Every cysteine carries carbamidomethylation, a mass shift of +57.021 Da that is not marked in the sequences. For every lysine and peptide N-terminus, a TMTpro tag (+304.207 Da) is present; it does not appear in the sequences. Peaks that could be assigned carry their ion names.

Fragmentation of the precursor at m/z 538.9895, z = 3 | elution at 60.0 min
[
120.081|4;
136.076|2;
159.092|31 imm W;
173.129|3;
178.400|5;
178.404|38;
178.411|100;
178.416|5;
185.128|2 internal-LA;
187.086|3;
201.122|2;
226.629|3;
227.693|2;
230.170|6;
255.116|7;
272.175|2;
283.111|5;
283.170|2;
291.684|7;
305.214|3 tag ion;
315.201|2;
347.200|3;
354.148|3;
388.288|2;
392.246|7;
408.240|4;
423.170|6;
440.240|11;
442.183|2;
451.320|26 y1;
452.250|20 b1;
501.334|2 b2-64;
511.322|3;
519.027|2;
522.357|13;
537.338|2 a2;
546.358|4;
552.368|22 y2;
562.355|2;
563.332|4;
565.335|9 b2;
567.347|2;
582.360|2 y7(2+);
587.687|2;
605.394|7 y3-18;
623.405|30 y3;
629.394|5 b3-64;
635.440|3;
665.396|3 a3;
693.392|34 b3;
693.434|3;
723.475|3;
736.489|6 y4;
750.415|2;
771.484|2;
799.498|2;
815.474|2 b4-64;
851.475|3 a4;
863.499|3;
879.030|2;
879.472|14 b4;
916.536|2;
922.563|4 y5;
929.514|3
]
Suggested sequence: M[Oxidation]LQWLATK (confidence 0.99)
Mass error: +0.4 ppm; Intensity explained: 44%; Bonds covered: 7 of 7; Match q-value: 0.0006; Protein: Abasic site processing protein HMCES (HMCES, Q96FZ2); Position in protein: 287-294; Taxon: Homo sapiens; Precursor neutral mass: 1613.947 Da

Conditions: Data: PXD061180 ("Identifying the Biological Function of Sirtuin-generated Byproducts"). Sample species: Homo sapiens. Proteolytic enzyme: trypsin. MS2 spectra: HCD, acquired on Orbitrap Fusion Lumos.